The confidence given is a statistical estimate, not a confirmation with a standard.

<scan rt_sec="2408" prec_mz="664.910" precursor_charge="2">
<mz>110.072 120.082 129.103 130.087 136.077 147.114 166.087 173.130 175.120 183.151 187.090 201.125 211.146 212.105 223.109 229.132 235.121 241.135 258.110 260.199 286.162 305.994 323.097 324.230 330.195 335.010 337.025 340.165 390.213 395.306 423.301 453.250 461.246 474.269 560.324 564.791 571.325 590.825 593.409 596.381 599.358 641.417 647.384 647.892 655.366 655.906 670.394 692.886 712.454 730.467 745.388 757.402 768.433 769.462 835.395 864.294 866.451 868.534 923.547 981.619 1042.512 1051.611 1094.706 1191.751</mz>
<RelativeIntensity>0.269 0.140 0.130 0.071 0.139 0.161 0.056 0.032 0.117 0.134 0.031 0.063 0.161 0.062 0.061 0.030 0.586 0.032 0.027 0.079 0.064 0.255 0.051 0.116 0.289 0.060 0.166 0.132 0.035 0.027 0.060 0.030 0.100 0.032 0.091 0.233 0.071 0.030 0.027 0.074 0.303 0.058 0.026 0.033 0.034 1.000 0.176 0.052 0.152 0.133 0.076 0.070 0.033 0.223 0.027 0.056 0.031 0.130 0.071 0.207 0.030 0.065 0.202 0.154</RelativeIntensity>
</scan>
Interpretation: HPLLVVAPNQLK, 99%
PTMs: none
Calculated mass: 1327.7976 Da
Matched intensity: 69%
Cleavages seen: 9 of 11
Protein match: Zinc phosphodiesterase ELAC protein 2 (ELAC2, Q9BQ52)
Residues: 574-585
Species: Homo sapiens
Measured neutral mass: 1327.805 Da
Assignments: 655.906: prec-H2O²⁺, 235.121: b2, 599.358: y5, 330.195: b3-H2O, 110.072: imm. H, 769.462: y7, 981.619: y9, 1094.706: y10, 670.394: y6, 147.114: y1, 211.146: PL internal, 1191.751: y11, 712.454: b7-H2O, 183.151: PL-CO internal, 730.467: b7, 340.165: PNQ internal, 129.103: y1-H2O, 868.534: y8, 324.230: PLL internal, 260.199: y2, 596.381: y11²⁺, 923.547: b9-H2O, 130.087: y1-NH3, 1051.611: b10-H2O, 212.105: PN internal, 423.301: PLLV internal, 641.417: b6-H2O, 453.250: PNQL internal, 593.409: PLLVVA internal

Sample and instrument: The sample was sourced from Homo sapiens. Method used for fragmentation: HCD.